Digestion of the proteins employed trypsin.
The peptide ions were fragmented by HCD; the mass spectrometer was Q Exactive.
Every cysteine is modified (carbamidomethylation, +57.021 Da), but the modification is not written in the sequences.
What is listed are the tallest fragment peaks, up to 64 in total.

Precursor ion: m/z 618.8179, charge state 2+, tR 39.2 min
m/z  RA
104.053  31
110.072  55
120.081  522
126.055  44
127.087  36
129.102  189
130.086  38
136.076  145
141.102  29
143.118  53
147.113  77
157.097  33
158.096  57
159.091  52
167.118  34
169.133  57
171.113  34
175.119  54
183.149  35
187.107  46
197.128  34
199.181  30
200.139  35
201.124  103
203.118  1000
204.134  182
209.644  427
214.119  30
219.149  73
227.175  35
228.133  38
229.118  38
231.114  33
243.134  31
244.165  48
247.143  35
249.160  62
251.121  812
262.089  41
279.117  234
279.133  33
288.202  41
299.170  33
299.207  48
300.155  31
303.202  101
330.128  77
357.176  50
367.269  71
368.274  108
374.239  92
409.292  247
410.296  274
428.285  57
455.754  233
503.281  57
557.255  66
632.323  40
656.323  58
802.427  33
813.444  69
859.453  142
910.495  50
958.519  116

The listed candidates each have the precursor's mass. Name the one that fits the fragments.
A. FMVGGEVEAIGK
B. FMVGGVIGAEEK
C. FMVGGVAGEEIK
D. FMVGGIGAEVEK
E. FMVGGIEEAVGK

E (FMVGGIEEAVGK). b and y ions matched in the spectrum: 6 for A, 5 for B, 5 for C, 6 for D and 10 for E.

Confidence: near certain
Peak identities: 251.121 is a2; 120.081 is immonium F; 279.117 is b2; 129.102 is y1-H2O; 204.134 is y2; 859.453 is y9; 958.519 is y10; 303.202 is y3; 374.239 is y4; 330.128 is int EEA; 147.113 is y1; 503.281 is y5; 357.176 is int GGIE; 187.107 is y2-NH3; 632.323 is y6; 130.086 is y1-NH3; 228.133 is int GGI; 802.427 is y8; 104.053 is immonium M; 300.155 is int GIE; 214.119 is int VGG